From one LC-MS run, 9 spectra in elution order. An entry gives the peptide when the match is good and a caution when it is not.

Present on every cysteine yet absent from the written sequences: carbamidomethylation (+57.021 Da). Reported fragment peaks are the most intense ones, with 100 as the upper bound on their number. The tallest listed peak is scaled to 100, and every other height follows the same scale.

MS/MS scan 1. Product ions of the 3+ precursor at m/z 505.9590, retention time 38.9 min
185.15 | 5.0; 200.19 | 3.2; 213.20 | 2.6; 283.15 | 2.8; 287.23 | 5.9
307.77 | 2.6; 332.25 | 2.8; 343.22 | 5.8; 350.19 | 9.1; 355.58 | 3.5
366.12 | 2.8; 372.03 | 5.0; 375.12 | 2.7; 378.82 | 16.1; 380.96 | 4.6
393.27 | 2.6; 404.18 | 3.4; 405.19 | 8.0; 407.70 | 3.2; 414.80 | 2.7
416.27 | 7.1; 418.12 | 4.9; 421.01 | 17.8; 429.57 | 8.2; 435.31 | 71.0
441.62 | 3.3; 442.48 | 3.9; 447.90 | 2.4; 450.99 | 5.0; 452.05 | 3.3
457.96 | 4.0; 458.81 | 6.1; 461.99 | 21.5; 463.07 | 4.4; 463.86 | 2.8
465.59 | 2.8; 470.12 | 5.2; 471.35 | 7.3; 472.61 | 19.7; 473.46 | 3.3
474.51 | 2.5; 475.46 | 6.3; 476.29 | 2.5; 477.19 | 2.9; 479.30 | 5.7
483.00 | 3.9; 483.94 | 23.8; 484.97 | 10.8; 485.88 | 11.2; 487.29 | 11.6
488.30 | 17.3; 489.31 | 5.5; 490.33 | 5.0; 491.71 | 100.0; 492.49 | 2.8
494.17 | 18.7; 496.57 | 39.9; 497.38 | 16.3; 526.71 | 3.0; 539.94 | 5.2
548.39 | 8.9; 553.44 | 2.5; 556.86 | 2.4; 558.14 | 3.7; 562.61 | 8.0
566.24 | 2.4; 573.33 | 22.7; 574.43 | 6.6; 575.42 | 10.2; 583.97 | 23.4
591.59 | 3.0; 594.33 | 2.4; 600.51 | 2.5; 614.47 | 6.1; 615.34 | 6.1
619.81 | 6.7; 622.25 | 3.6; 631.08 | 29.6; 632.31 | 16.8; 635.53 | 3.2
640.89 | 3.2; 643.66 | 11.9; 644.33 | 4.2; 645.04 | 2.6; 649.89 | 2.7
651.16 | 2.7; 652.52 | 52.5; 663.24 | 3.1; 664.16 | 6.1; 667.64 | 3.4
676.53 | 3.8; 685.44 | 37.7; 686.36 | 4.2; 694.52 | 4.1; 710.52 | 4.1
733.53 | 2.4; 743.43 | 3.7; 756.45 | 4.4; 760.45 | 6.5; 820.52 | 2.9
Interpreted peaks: none
Peptide call: not identified
Neutral mass: 1514.855 Da

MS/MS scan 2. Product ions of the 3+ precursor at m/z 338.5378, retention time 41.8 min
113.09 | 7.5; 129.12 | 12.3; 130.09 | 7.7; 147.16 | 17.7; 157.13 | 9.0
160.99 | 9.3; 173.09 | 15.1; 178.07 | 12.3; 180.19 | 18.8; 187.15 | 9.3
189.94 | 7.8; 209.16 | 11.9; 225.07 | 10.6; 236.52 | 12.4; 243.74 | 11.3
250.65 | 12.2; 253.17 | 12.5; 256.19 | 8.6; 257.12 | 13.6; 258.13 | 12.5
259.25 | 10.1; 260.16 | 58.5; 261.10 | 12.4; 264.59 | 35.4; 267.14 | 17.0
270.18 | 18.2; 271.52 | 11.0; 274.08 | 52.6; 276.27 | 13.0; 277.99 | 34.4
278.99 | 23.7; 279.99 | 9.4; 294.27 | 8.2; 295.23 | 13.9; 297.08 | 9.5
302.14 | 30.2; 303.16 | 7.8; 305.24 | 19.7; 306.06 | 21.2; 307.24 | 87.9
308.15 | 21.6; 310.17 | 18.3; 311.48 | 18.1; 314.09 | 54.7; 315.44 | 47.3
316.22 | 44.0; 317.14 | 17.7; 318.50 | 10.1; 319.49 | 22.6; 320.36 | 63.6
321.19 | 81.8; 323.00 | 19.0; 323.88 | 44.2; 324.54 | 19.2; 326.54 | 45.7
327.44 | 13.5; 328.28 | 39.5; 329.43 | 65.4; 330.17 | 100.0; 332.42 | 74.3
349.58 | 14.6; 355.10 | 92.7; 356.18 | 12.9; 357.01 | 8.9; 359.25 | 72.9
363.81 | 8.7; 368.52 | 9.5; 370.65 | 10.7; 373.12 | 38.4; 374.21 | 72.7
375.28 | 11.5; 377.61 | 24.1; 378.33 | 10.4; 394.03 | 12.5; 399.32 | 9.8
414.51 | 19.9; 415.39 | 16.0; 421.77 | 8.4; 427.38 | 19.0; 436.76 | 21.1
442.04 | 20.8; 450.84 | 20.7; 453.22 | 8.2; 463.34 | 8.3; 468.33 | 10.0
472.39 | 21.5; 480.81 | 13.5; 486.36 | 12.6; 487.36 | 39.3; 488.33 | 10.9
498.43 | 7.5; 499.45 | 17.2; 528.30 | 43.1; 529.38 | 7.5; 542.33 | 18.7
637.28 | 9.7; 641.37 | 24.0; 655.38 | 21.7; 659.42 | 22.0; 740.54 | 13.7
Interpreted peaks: none
Peptide call: no confident match
Neutral mass: 1012.592 Da

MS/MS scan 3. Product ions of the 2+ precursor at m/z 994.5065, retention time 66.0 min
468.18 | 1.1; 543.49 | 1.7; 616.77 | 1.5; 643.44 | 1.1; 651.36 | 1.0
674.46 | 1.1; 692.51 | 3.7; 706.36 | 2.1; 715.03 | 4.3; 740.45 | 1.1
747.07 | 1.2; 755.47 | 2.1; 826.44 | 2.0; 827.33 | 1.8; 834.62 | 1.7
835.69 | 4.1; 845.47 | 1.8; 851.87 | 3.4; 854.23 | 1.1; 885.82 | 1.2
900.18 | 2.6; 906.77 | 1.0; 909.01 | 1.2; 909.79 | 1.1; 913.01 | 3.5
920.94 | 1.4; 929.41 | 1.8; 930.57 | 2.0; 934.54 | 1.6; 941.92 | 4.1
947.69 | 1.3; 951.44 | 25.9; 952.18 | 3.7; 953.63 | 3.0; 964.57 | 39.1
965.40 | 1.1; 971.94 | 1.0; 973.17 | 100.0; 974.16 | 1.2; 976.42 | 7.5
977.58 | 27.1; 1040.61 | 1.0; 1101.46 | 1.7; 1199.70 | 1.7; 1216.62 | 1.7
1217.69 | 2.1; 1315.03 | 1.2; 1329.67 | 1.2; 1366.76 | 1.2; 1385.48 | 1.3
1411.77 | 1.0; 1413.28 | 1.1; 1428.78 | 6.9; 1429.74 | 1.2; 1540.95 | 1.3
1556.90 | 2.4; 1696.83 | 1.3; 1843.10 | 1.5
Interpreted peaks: none
Peptide call: none found
Neutral mass: 1986.998 Da

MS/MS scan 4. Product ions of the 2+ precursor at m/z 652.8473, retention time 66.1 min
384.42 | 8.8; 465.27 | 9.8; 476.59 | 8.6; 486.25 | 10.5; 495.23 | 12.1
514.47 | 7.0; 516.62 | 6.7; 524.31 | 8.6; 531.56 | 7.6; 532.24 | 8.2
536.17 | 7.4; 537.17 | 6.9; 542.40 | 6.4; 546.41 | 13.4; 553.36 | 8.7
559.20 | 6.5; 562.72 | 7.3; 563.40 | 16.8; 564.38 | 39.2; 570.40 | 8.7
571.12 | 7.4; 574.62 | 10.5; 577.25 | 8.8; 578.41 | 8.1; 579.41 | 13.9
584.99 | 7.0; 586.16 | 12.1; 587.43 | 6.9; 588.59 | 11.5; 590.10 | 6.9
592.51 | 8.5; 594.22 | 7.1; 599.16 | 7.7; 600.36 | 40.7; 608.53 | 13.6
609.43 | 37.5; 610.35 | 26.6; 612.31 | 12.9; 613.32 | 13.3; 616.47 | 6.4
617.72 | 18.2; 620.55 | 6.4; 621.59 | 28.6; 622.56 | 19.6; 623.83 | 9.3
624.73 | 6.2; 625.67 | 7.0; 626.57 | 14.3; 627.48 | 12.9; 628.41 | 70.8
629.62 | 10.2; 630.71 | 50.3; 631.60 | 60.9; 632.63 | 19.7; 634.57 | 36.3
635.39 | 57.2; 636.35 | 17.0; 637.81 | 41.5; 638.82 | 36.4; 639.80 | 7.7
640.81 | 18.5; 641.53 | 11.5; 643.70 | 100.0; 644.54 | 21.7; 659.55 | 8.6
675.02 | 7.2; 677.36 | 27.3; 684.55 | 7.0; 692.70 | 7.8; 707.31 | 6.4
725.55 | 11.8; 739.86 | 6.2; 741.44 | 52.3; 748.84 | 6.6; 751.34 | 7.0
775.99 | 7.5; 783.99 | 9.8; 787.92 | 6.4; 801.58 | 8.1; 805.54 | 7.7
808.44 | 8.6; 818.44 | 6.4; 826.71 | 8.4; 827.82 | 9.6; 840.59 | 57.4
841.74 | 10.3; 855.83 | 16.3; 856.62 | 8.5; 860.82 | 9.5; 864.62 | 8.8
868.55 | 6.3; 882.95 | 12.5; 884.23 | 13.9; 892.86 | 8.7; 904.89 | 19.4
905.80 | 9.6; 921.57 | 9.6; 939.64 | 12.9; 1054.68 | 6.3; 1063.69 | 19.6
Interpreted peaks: parent-H2O++ at 643.70 | y7+ at 628.41 | y9+ at 840.59 | y8+ at 741.44 | b5+ at 564.38 | y12++ at 609.43 | b6+ at 677.36 | y10+ at 939.64 | y9+ isotope at 841.74 | b4+ at 465.27 | y11+ at 1054.68
Peptide call: SYDVVIPAAGQGK
Reliability: favoured
Neutral mass: 1303.680 Da

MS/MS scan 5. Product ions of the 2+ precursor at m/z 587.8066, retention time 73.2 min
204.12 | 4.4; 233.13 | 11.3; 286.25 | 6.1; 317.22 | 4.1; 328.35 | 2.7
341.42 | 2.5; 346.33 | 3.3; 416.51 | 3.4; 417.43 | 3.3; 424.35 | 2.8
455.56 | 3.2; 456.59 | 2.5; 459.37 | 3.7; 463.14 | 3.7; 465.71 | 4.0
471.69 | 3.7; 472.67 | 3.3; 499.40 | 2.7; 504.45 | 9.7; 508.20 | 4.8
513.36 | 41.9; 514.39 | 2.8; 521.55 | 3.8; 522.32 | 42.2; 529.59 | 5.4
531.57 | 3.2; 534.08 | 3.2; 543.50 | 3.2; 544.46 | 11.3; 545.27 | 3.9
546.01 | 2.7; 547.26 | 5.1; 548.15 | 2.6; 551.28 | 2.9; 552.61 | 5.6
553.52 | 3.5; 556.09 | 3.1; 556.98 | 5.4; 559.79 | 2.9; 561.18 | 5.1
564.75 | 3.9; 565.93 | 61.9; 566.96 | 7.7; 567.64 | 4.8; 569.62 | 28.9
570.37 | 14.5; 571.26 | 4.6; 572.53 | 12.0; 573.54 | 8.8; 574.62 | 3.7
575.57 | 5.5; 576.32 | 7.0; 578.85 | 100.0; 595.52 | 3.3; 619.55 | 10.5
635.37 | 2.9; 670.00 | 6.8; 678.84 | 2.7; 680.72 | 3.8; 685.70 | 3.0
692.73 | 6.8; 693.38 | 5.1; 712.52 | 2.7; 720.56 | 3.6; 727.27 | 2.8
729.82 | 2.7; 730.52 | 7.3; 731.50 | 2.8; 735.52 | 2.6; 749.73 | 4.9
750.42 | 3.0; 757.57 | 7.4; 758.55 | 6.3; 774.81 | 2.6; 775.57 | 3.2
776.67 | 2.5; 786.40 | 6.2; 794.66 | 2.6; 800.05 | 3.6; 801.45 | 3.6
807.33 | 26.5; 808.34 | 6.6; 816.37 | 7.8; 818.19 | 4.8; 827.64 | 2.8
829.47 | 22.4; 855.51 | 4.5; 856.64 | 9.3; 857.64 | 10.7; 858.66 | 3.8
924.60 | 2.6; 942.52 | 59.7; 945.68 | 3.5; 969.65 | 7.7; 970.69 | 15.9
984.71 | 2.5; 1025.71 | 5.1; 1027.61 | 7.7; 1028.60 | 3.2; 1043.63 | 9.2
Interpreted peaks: none
Peptide call: no confident match
Neutral mass: 1173.599 Da

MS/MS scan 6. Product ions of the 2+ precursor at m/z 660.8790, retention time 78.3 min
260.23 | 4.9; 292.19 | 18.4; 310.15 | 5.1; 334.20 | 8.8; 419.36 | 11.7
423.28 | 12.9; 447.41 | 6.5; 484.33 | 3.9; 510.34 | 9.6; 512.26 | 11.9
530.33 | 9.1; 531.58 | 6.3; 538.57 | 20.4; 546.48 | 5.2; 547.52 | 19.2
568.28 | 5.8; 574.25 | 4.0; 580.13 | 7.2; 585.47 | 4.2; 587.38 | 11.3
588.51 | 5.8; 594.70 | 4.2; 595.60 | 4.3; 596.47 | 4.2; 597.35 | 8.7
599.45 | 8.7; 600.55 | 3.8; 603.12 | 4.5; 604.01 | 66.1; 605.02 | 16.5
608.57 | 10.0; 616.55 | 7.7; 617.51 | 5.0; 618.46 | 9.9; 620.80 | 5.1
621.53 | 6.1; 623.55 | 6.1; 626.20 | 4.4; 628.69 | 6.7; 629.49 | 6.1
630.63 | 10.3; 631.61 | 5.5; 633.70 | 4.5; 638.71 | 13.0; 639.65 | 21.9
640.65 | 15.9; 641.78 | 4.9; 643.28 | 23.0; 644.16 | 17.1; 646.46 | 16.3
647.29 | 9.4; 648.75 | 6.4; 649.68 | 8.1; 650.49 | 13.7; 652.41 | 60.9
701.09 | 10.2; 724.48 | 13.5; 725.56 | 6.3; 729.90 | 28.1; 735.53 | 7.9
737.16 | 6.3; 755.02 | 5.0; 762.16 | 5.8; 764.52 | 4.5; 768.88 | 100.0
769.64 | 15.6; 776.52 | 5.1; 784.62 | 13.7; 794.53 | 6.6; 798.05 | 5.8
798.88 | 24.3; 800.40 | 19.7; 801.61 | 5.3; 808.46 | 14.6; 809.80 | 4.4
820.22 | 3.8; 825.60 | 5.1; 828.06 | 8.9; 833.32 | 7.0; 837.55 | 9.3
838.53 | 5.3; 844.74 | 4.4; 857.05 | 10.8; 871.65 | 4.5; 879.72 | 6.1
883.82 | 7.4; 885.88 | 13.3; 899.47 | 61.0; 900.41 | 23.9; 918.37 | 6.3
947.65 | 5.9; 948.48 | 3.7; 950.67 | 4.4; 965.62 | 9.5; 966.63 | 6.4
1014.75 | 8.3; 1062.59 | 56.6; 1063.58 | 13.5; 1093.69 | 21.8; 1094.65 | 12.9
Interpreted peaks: y10++ at 604.01 | y9+ at 1093.69 | y9++ at 547.52 | y2-H2O+ at 292.19 | y6+ at 724.48 | y9+ isotope at 1094.65 | y7++ at 419.36 | y4+ at 510.34 | y8+ at 965.62 | y7+ at 837.55 | b5+ at 597.35 | b7-NH3+ at 794.53 | y8+ isotope at 966.63 | y6+ isotope at 725.56 | y8-H2O+ at 947.65 | y7+ isotope at 838.53 | y2+ at 310.15 | b4+ at 484.33
Peptide call: NIQQITLTVYK
Reliability: favoured
Neutral mass: 1319.743 Da

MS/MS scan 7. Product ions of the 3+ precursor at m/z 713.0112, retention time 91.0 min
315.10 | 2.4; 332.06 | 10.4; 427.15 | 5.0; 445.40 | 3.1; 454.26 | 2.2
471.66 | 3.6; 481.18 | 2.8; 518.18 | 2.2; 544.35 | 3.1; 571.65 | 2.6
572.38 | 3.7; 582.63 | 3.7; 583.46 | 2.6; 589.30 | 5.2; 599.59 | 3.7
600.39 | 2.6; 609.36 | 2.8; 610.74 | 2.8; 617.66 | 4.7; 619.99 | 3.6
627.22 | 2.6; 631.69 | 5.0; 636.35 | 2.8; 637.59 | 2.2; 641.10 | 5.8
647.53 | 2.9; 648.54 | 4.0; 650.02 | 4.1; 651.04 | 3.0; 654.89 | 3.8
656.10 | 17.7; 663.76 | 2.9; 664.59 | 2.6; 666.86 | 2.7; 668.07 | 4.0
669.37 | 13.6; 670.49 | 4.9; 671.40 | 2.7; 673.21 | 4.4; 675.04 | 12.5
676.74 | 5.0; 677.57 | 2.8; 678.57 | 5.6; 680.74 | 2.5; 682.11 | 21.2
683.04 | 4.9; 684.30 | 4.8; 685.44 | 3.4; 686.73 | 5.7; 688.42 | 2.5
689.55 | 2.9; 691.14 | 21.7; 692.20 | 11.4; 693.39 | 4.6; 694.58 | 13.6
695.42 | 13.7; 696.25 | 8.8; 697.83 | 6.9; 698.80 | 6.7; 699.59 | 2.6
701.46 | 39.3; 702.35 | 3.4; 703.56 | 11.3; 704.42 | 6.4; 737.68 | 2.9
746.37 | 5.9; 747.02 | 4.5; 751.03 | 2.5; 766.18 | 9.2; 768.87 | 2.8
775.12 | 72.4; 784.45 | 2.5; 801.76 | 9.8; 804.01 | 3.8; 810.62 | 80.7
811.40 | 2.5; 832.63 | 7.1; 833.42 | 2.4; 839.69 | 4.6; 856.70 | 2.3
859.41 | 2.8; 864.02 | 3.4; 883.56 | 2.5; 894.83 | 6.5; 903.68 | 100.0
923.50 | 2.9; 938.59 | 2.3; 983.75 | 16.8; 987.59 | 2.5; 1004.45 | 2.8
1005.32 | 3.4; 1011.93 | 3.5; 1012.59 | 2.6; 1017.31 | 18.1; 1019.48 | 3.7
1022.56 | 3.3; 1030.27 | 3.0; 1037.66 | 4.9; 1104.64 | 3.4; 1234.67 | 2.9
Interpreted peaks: y16++ at 903.68 | y15++ at 810.62 | y14++ at 775.12 | y12++ at 682.11 | y17+++ at 656.10 | y17++ at 983.75 | y18-H2O+++ or y18-NH3+++ at 669.37 | y18+++ at 675.04 | b3+ at 332.06 | y15-H2O++ or y15-NH3++ at 801.76 | y14-H2O++ at 766.18 | y4+ at 445.40 | b4+ at 518.18
Peptide call: NGCWAGETFGDLLRDRAAK
Reliability: probable
Monoisotopic mass: 2136.0171 Da; Precursor error: -2.5 ppm; Neutral mass: 2136.012 Da

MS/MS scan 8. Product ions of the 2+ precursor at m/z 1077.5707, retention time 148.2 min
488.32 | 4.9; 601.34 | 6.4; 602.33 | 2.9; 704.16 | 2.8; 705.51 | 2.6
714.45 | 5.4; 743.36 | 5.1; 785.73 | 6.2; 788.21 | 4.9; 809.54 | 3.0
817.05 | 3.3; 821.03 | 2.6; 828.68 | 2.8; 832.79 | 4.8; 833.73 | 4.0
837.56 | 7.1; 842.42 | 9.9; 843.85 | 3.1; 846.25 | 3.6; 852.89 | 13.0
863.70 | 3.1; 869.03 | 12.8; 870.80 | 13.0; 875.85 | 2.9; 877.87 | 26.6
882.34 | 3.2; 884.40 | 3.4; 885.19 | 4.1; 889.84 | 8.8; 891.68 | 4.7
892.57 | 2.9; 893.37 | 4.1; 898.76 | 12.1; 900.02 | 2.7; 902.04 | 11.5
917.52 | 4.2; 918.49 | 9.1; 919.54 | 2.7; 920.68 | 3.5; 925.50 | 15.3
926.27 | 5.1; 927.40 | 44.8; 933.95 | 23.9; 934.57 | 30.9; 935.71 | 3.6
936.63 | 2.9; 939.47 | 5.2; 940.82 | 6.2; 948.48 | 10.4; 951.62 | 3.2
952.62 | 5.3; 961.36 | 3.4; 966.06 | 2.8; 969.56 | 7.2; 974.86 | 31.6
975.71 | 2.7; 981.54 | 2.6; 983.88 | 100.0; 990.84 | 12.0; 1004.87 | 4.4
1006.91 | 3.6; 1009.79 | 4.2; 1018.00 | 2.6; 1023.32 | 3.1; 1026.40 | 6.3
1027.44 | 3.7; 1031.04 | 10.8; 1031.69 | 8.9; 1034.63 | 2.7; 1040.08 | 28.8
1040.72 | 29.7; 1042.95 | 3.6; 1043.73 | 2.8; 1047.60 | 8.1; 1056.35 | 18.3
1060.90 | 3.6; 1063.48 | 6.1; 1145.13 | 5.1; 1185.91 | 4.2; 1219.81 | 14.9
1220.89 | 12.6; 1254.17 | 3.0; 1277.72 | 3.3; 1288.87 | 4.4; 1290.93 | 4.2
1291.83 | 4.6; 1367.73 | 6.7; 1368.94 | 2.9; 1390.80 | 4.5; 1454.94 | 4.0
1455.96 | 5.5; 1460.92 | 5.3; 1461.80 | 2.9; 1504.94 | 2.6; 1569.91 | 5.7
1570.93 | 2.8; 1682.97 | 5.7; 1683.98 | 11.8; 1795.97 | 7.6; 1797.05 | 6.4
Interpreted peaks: b17++ at 983.88 | b18++ at 1040.08 | b16++ at 933.95 | y15++ at 852.89 | b15+ at 1795.97 | b8+ at 969.56 | b11+ at 1367.73 | b15+ isotope at 1797.05 | b14+ at 1682.97 | b13+ at 1569.91 | b6+ at 743.36 | b13+ isotope at 1570.93
Peptide call: YEGTEYLILRESDILAVIG
Reliability: probable
Monoisotopic mass: 2153.1256 Da; Precursor error: +0.6 ppm; Neutral mass: 2153.127 Da

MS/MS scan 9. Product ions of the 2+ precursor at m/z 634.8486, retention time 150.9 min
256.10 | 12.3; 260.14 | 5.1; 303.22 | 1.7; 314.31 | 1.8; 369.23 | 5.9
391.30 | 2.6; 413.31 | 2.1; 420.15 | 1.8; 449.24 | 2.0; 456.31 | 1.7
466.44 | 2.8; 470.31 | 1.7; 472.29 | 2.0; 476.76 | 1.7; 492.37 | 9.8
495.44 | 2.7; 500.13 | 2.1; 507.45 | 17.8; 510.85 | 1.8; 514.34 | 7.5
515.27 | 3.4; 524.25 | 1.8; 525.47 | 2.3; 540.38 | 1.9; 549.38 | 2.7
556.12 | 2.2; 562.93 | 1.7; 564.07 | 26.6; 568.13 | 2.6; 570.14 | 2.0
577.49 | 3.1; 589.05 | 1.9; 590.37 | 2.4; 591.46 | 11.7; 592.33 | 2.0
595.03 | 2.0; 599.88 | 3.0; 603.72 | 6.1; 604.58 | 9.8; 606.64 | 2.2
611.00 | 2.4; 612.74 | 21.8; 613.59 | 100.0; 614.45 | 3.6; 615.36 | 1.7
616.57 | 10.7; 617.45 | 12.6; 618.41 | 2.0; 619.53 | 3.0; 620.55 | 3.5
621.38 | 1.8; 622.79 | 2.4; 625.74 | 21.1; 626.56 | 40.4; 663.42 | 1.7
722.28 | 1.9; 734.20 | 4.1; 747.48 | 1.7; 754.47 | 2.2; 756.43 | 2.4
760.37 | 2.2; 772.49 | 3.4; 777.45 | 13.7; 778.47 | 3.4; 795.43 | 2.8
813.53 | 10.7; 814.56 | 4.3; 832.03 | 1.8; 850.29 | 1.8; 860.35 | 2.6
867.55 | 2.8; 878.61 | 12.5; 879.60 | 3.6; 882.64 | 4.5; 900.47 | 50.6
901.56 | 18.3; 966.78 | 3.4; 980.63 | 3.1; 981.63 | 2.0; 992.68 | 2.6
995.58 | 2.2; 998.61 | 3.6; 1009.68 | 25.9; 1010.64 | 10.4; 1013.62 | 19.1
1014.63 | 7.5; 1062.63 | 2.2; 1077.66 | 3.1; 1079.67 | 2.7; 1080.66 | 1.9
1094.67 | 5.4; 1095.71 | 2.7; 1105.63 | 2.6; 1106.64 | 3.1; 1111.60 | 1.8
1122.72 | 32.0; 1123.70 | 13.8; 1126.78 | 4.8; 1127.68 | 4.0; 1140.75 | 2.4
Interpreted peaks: none
Peptide call: unassigned
Neutral mass: 1267.683 Da

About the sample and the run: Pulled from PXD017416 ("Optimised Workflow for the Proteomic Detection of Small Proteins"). Source species: Bacillus subtilis subsp. subtilis str. 168. Experimental condition: strain: 168 trp+; material: cells; extract: Lys-C digest; method: LTQ Orbitrap Elite, CID. Spectra were acquired by CID fragmentation. MS2 resolution: low (0.5 m/z tolerance).